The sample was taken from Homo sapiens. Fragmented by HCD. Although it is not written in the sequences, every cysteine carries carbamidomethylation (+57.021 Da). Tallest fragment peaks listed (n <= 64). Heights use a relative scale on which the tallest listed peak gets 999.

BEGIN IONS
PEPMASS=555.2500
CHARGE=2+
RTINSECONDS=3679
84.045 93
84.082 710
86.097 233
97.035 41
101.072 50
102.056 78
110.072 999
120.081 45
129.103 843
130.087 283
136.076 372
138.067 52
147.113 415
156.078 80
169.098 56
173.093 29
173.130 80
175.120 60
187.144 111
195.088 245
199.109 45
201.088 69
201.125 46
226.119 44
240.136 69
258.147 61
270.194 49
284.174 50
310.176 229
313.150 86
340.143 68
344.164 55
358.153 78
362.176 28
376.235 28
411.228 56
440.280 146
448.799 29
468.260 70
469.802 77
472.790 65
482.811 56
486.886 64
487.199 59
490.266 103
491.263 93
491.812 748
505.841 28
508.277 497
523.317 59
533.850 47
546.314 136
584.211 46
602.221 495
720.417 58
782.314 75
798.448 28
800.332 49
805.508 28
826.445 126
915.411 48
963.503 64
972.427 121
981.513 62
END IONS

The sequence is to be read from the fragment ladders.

Neutral precursor mass: 1108.485 Da, from m/z 555.2500 at charge 2+.

y ladder as read from the C-terminus, with water plus a proton (19.018) as the base:
y1 147.113: +128.095 = K
y2 310.176: +163.063 = Y
y3 411.228: +101.052 = T
y4 508.277: +97.049 = P
y ion 915.411: +407.134 = unidentified residues
y ion 972.427: +57.016 = G
MH+ - last y ion: 137.07 = H

From the N-terminus, the b series, with one proton (1.007) as its origin:
b2 195.088: +194.081 = possibly G + H
b3 358.153: +163.065 = Y
b4 487.199: +129.046 = E
b5 602.221: +115.022 = perhaps D
b7 800.332: +198.111 = possibly P + T
Whole peptide (MH+, less water) minus the last b ion: 291.15 = possibly K + Y

Putting the steps together: HGYE<115.022>PTYK. This is not a full sequence.

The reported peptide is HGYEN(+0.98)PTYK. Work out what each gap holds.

- N(+0.98): calculated 115.027, observed 115.022
Its calculated mass is 1108.483 Da, and the precursor gives 1108.485.

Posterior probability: 0.99
Annotated peaks: [(84.05, "E-H2O immonium"), (84.08, "K-NH3 immonium"), (102.06, "E immonium"), (110.07, "H immonium"), (129.10, "y1-H2O"), (130.09, "y1-NH3"), (136.08, "Y immonium"), (147.11, "y1"), (195.09, "b2"), (199.11, "int(PT)"), (310.18, "y2"), (340.14, "b3-H2O"), (358.15, "b3"), (411.23, "y3"), (487.20, "b4"), (490.27, "y4-H2O"), (508.28, "y4"), (584.21, "b5-H2O"), (602.22, "b5"), (782.31, "b7-H2O"), (800.33, "b7"), (915.41, "y7"), (972.43, "y8")]